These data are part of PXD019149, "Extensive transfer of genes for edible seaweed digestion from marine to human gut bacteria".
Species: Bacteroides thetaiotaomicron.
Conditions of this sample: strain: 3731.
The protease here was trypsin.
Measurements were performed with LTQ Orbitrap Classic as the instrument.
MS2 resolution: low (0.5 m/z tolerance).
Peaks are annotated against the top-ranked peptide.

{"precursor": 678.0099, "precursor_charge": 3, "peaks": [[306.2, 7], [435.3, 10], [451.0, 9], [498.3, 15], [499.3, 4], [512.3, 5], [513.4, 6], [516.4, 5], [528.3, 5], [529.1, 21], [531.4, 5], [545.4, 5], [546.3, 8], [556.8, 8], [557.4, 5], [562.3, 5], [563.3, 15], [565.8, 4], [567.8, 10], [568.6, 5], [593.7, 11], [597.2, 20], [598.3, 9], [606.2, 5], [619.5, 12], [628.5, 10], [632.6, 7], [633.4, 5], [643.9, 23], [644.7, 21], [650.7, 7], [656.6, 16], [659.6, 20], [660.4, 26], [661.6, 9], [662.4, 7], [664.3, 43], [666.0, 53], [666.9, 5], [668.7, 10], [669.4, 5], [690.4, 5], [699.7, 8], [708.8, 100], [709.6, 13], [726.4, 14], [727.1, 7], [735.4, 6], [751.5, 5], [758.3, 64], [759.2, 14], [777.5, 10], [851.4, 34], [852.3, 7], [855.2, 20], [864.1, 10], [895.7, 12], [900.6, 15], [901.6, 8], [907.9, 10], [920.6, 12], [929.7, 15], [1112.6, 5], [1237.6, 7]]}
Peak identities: 306.2 y2 +MR, 435.3 y3 +E, 563.3 y4 +Q, 664.3 y5 +T, 777.5 y6 +I, 632.6 y10++, 895.7 y15++, 656.6 b6, 498.3 b9++ +LPE, 628.5 b11++ +ME, 735.4 b13++ +IT, 864.1 b15++ +QE, 929.7 b16++ +M, 545.4 y4-H2O, 546.3 y4-NH3, 751.5 b7-H2O, 1237.6 b11-H2O, 619.5 b11-H2O++, 726.4 b13-H2O++, 855.2 b15-H2O++, 920.6 b16-H2O++, 531.4 a5
Proposed sequence: ELTSKPLPEMEITQEMR
Chance of being right: 99%
Other candidates: none found
Modifications: none
Molecular formula: C86H146N22O30S2
Monoisotopic mass: 2031.0017 Da
Precursor mass error: +3.1 ppm
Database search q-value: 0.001